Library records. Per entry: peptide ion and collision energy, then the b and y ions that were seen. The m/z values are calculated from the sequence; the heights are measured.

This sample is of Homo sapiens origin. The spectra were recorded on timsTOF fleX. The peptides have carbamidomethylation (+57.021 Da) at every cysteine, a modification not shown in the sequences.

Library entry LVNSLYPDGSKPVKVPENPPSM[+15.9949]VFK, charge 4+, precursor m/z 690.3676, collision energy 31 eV
411.2149	48	y7²⁺
414.2347	53	b4
527.3188	29	b5
581.2841	32	y10²⁺
690.3821	100	b6
724.3698	23	y6
744.4000	15	y13²⁺
792.9263	30	y14²⁺
821.4226	11	y7
929.0005	38	y17²⁺
935.4655	22	y8
1035.0404	41	y19²⁺
1046.5153	40	b10
1064.5081	7	y9
1116.5721	34	y20²⁺
1161.5609	30	y10
1584.8455	12	y14

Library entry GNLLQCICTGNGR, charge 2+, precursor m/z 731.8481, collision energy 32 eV
232.1404	40	y2
285.1557	54	b3
398.2398	38	b4
403.2048	49	y4
504.2525	37	y5
526.2984	37	b5
664.2831	62	y6
686.3290	19	b6
777.3672	38	y7
799.4131	53	b7
937.3978	76	y8
959.4437	21	b8
1060.4915	24	b9
1065.4564	100	y9
1178.5405	6	y10
1231.5558	22	b11

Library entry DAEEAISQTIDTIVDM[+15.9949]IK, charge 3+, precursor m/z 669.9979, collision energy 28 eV
316.1139	16	b3
367.7095	12	y6²⁺
407.2323	7	y3
418.2333	8	y7²⁺
445.1565	18	b4
475.7468	8	y8²⁺
516.1936	52	b5
522.2592	23	y4
532.2888	10	y9²⁺
582.8127	15	y10²⁺
621.3276	100	y5
629.2777	44	b6
646.8420	16	y11²⁺
690.3580	16	y12²⁺
716.3098	16	b7
734.4117	19	y6
746.9000	9	y13²⁺
782.4186	10	y14²⁺
835.4594	30	y7
844.3683	12	b8
846.9399	9	y15²⁺
911.4611	11	y16²⁺
945.4160	26	b9
950.4863	69	y8
1058.5000	5	b10
1063.5704	19	y9
1164.6180	7	y10
1173.5270	1	b11
1274.5747	4	b12
1292.6766	3	y11
1379.7086	9	y12

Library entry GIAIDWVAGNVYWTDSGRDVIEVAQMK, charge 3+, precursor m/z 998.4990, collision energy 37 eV
355.2340	71	b4
470.2609	70	b5
656.3402	14	b6
755.4086	55	b7
826.4457	45	b8
883.4672	32	b9
949.4593	67	y16²⁺
1056.0149	80	y18²⁺
1084.5256	99	y19²⁺
1096.5786	11	b11
1120.0442	55	y20²⁺
1169.5785	11	y21²⁺
1262.6180	58	y22²⁺
1320.1316	58	y23²⁺
1376.6736	100	y24²⁺
1445.7212	52	b13

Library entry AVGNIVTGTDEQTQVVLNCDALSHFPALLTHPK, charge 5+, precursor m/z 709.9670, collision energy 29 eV
342.1772	31	b4
381.2245	35	y3
455.2613	22	b5
554.3297	35	b6
712.3988	42	b8
773.9225	36	y14²⁺
779.4774	7	y7
813.4465	29	b9
853.9378	62	y15²⁺
876.5302	17	y8
910.9592	100	y16²⁺
967.5013	25	y17²⁺
1017.0355	36	y18²⁺
1057.5160	23	b11
1066.5697	42	y19²⁺
1185.5746	34	b12
1414.6809	15	b14

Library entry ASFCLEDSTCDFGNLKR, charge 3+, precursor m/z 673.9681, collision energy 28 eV
466.1755	9	b4
555.7717	43	y9²⁺
579.2595	55	b5
587.3624	51	y5
599.2877	55	y10²⁺
656.8011	59	y11²⁺
708.3021	42	b6
721.3224	73	y12²⁺
734.4308	29	y6
777.8645	56	y13²⁺
849.4577	39	y7
857.8798	100	y14²⁺
931.4140	47	y15²⁺
974.9301	47	y16²⁺
1009.4884	22	y8
1110.5360	33	y9
1286.4664	28	b11

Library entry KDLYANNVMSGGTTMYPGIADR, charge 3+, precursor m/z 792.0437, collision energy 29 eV
290.1459	61	y2
361.1830	54	y3
512.2501	61	y9²⁺
520.2766	56	b4
531.2885	51	y5
562.7739	96	y10²⁺
591.3137	26	b5
628.3413	60	y6
676.3192	81	b13²⁺
791.4046	44	y7
792.3633	52	b15²⁺
873.8949	60	b16²⁺
892.4088	100	y17²⁺
918.4680	60	b8
1007.4741	42	b19²⁺
1023.4928	71	y9
1042.9927	34	b20²⁺
1124.5405	42	y10
1181.5619	49	y11
1238.5834	48	y12

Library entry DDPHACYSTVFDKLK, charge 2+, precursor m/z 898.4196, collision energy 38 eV
465.1729	35	b4
536.2100	44	b5
696.2406	100	b6
850.5033	7	y7
1047.3837	33	b9
1100.5986	43	y9
1146.4520	22	b10
1408.5474	9	b12

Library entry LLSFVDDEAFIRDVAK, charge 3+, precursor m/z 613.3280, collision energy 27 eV
216.6263	11	y4²⁺
227.1754	58	b2
588.3464	36	y5
639.8199	11	y11²⁺
689.3541	69	y12²⁺
701.4304	45	y6
762.8883	63	y13²⁺
806.4043	100	y14²⁺
1048.5786	48	y9
1163.6055	30	y10

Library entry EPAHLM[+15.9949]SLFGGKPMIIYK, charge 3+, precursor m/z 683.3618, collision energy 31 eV
310.1761	69	y2
423.2602	49	y3
435.1987	48	b4
503.7914	74	y9²⁺
548.2827	36	b5
577.3256	56	y10²⁺
578.7764	100	b11²⁺
642.8239	61	b12²⁺
677.3836	35	y12²⁺
764.4375	63	y6
782.3502	20	b7
807.4433	50	y14²⁺
813.4125	54	b15²⁺
869.9546	49	b16²⁺
875.9728	37	y15²⁺
892.5325	34	y7
949.5540	45	y8
951.4863	47	b17²⁺
1006.5754	36	y9
1042.5027	13	b9
1099.5240	52	b10
1153.6438	22	y10

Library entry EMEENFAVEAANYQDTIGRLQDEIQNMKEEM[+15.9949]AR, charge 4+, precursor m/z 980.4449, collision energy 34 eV
261.0904	47	b2
390.1329	72	b3
512.7311	100	y8²⁺
519.1755	49	b4
633.2184	31	b5
633.3025	58	y10²⁺
697.8238	41	y11²⁺
780.2869	66	b6
819.3665	20	y13²⁺
851.3240	11	b7
950.3924	48	b8
1024.4551	93	y8
1263.0660	44	b22²⁺
1292.6101	23	y21²⁺

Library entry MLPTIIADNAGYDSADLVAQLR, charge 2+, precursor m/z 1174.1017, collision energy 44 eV
416.2616	79	y3
443.2323	26	b4
487.2987	64	y4
556.3163	30	b5
586.3671	22	y5
669.4004	57	b6
699.4512	60	y6
740.4375	42	b7
814.4781	51	y7
855.4645	55	b8
885.5153	63	y8
969.5074	100	b9
972.5472	38	y9
1040.5444	47	b10
1087.5742	29	y10
1097.5659	52	b11
1250.6376	26	y11
1307.6591	36	y12
1375.6562	14	b13
1378.6962	51	y13
1492.7390	40	y14
1607.7660	38	y15
1678.8031	44	y16

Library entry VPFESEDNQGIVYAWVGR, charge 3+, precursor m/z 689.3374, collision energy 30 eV
376.1979	76	y6²⁺
473.2395	8	b4
517.2881	50	y4
588.3253	49	y5
689.3141	77	b6
689.3491	100	y12²⁺
751.3886	49	y6
804.3410	24	b7
850.4570	50	y7
963.5411	18	y8
1103.4640	66	b10

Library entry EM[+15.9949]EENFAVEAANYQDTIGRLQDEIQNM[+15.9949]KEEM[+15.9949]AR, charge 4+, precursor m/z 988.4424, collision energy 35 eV
535.1705	37	b4
584.7579	79	y9²⁺
705.8212	100	y11²⁺
796.2818	53	b6
867.3189	21	b7
990.4673	70	y16²⁺